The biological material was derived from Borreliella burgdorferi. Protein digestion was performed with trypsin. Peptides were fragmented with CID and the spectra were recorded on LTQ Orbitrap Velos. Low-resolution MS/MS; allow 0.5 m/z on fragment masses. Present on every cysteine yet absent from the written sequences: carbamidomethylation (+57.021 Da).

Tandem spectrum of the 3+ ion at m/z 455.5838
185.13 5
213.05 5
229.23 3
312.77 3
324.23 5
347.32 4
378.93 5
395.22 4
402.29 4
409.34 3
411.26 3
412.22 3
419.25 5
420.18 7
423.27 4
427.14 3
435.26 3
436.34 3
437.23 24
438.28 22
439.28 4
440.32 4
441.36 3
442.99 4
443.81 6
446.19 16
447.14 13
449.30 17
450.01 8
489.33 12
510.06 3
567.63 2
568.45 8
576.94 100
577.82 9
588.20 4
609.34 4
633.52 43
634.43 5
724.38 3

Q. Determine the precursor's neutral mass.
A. (m/z − 1.00728) × 3 = 1363.730 Da.

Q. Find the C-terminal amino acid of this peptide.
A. Lysine, i.e. K.

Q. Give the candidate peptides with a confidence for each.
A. VLKDGQDYVISK - 99%

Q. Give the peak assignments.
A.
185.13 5 a2
213.05 5 b2
229.23 3 unknown
312.77 3 unknown
324.23 5 unknown
347.32 4 unknown
378.93 5 unknown
395.22 4 unknown
402.29 4 unknown
409.34 3 unknown
411.26 3 unknown
412.22 3 unknown
419.25 5 unknown
420.18 7 unknown
423.27 4 unknown
427.14 3 unknown
435.26 3 unknown
436.34 3 unknown
437.23 24 unknown
438.28 22 unknown
439.28 4 unknown
440.32 4 unknown
441.36 3 unknown
442.99 4 unknown
443.81 6 unknown
446.19 16 y4
447.14 13 unknown
449.30 17 unknown
450.01 8 unknown
489.33 12 unknown
510.06 3 unknown
567.63 2 unknown
568.45 8 unknown
576.94 100 y10++
577.82 9 unknown
588.20 4 unknown
609.34 4 y5
633.52 43 y11++
634.43 5 unknown
724.38 3 y6

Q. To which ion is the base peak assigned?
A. m/z 576.94 is due to y10++, that is, the last 10 residues (KDGQDYVISK), charge 2+.

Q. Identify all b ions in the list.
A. b2.